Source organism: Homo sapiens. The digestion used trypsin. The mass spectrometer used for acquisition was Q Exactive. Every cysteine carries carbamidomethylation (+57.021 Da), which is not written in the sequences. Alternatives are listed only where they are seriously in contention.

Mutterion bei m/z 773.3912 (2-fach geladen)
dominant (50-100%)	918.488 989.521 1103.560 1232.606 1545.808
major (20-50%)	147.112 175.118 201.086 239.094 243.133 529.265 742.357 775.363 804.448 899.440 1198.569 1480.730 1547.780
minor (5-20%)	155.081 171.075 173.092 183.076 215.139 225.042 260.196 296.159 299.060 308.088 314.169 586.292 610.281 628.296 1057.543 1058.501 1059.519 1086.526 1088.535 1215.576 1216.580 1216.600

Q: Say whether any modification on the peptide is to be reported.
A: No modifications to list.

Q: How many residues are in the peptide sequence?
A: 14 amino acid residues.

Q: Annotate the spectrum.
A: 147.112: y1, 260.196: y2, 804.448: y7, 918.488: y8, 989.521: y9, 1103.560: y10, 1232.606: y11, 201.086: b2, 314.169: b3, 628.296: b6, 1086.526: y10-NH3, 1215.576: y11-NH3, 183.076: b2-H2O, 296.159: b3-H2O, 610.281: b6-H2O, 173.092: a2, 215.139: int(LE-CO), 243.133: int(LE)

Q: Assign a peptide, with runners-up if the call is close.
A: EALENANTNTEVLK
How sure: 0.99

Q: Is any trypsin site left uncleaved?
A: No missed cleavages.

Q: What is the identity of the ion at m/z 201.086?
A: m/z 201.086 is b2: the first 2 residues (EA), charge 1+.

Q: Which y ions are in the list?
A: y1, y2, y7, y8, y9, y10 and y11.